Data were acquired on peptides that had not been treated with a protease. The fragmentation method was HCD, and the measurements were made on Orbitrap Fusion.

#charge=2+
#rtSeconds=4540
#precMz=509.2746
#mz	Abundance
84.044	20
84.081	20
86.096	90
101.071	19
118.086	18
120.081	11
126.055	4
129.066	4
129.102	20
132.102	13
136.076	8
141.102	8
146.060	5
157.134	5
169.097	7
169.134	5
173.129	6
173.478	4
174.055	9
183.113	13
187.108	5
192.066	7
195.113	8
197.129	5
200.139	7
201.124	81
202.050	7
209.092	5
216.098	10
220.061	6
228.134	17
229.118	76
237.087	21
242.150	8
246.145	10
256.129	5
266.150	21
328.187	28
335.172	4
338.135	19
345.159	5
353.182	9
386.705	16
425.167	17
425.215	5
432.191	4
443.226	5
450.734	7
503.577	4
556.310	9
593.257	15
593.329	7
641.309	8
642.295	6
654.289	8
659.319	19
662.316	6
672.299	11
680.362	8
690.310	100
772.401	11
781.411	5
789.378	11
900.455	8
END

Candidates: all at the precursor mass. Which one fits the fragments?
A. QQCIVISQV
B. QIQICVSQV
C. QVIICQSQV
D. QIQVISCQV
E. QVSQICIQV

E, sequence QVSQICIQV. Matching b and y ions: 4 for A, 5 for B, 5 for C, 5 for D and 8 for E.

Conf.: 99%
Fragment ions:
84.044,immonium Q-NH3
86.096,immonium L/I
101.071,a1
118.086,y1
200.139,a2
228.134,b2
229.118,y2-NH3
246.145,y2
345.159,int(QIC)
425.215,b4-H2O
432.191,int(SQIC)
443.226,b4
556.310,b5
641.309,b6-H2O
642.295,b6-NH3
659.319,b6
772.401,b7
900.455,b8